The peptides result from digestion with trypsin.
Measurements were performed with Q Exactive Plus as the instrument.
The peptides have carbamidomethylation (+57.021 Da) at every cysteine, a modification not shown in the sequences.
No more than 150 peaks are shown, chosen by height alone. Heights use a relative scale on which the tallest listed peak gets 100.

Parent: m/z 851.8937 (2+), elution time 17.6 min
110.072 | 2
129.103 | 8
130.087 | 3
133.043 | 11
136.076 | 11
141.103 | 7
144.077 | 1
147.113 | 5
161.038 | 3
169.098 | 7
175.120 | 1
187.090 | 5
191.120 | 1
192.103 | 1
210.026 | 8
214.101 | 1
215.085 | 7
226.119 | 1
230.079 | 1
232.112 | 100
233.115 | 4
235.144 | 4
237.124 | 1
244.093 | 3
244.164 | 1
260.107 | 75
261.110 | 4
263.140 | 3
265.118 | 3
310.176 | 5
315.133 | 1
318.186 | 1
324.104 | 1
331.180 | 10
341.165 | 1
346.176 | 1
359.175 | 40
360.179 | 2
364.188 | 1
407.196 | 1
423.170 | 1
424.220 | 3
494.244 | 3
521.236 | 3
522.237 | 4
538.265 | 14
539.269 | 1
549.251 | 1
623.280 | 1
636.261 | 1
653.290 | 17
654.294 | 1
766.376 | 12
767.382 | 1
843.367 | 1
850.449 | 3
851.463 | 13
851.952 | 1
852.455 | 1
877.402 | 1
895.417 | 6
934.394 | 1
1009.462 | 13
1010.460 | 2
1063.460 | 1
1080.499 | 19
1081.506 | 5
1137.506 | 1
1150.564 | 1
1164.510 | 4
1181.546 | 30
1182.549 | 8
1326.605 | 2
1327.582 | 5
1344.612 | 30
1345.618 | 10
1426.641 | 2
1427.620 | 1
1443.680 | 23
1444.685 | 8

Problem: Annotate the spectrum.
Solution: a(2) = 232.112; b(2) = 260.107; b(3) = 359.175; y(11) = 1344.612; y(10) = 1181.546; y(12) = 1443.680; y(9) = 1080.499; y(5) = 653.290; y(4) = 538.265; y(8) = 1009.462; y(6) = 766.376; Imm-Y = 136.076; a(1) = 133.043; y(11) isotope = 1345.618; a(3) = 331.180; y(1)-18 = 129.103; y(10) isotope = 1182.549; y(12) isotope = 1444.685; y(7) = 895.417; y(1) = 147.113; y(9) isotope = 1081.506; y(11)-17 = 1327.582; y(2) = 310.176; y(10)-17 = 1164.510; b(4) = 522.237; int. VY-28 = 235.144; a(2) isotope = 233.115; b(2) isotope = 261.110; y(3) = 424.220; int. VY = 263.140; a(4) = 494.244; int. NE = 244.093; y(1)-17 = 130.087; y(4)-17 = 521.236; int. YT = 265.118; y(8) isotope = 1010.460; y(11)-18 = 1326.605; b(3) isotope = 360.179; y(12)-17 = 1426.641; y(5) isotope = 654.294; int. VYT = 364.188; int. YT-28 = 237.124; y(4) isotope = 539.269; int. ANE = 315.133; int. VYT-18 = 346.176; y(3)-17 = 407.196; b(3)-18 = 341.165; y(7)-18 = 877.402; y(6) isotope = 767.382; y(5)-17 = 636.261; int. DN = 230.079

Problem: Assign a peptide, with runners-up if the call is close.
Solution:
1. CVVYTANEIDNNYK 99%